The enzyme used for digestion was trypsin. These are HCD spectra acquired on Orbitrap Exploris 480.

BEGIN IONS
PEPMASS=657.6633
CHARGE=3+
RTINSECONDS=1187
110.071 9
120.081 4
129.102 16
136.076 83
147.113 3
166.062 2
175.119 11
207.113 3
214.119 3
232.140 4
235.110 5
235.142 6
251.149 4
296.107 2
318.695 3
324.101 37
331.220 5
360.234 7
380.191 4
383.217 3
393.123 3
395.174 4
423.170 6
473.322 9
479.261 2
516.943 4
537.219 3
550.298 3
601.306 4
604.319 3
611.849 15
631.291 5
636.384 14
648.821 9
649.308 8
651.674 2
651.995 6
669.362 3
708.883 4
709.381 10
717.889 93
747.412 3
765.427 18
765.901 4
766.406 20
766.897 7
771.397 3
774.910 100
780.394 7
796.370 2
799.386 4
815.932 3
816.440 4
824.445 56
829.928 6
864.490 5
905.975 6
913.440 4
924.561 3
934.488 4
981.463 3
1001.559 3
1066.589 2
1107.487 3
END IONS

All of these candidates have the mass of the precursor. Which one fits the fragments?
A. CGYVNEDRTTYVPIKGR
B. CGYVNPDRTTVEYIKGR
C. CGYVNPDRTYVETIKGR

Answer: B (CGYVNPDRTTVEYIKGR). Series b and y, matched ions: 12 for A, 20 for B and 15 for C.

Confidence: very strong, 99%
Identified fragments: 136.08 -> Imm-Y; 175.12 -> y1; 214.12 -> internal VN; 232.14 -> y2; 296.11 -> a3; 318.70 -> y5++; 324.10 -> b3; 360.23 -> y3; 383.22 -> y6++; 395.17 -> a4; 423.17 -> b4; 473.32 -> y4; 604.32 -> y15+++; 611.85 -> y10++; 636.38 -> y5; 669.36 -> y11++; 708.88 -> y12-H2O++; 709.38 -> y12-NH3++; 717.89 -> y12++; 747.41 -> y6-H2O; 765.43 -> y6; 765.90 -> y13-H2O++; 774.91 -> y13++; 815.93 -> y14-NH3++; 816.44 -> y14-NH3++ iso1; 824.45 -> y14++; 864.49 -> y7; 905.98 -> y15++; 934.49 -> y16++; 1066.59 -> y9; 1107.49 -> b10